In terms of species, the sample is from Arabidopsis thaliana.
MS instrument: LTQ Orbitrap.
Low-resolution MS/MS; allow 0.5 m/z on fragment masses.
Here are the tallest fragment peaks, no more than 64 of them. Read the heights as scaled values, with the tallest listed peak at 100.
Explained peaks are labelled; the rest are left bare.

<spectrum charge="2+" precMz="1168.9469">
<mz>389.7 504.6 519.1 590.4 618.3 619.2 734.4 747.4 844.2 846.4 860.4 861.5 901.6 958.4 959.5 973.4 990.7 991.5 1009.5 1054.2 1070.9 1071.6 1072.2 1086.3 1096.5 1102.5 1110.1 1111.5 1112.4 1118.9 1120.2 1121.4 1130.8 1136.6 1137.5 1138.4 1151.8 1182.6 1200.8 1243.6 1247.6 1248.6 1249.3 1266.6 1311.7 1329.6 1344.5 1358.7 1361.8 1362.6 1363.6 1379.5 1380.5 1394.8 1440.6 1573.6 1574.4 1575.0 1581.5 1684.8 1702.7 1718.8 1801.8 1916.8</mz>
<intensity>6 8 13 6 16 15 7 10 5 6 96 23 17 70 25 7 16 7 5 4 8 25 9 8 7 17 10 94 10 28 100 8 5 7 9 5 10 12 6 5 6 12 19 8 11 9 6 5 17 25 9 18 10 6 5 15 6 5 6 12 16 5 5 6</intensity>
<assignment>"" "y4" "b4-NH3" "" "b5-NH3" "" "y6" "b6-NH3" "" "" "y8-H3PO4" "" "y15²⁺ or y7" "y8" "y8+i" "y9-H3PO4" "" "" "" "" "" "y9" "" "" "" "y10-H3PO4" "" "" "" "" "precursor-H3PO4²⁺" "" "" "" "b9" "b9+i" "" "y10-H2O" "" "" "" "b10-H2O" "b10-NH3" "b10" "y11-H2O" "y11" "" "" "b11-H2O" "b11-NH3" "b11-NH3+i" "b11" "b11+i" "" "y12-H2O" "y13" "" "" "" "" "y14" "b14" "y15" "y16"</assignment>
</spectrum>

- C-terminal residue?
  Arginine, written R.

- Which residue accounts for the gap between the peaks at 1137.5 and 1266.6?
  The interval measures 129.1 and matches glutamate (E), residue mass 129.0.

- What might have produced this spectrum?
  QYEDVEDEEEIGS[+79.9663]DDDLTR
How sure: 0.99
Alternatives: none in contention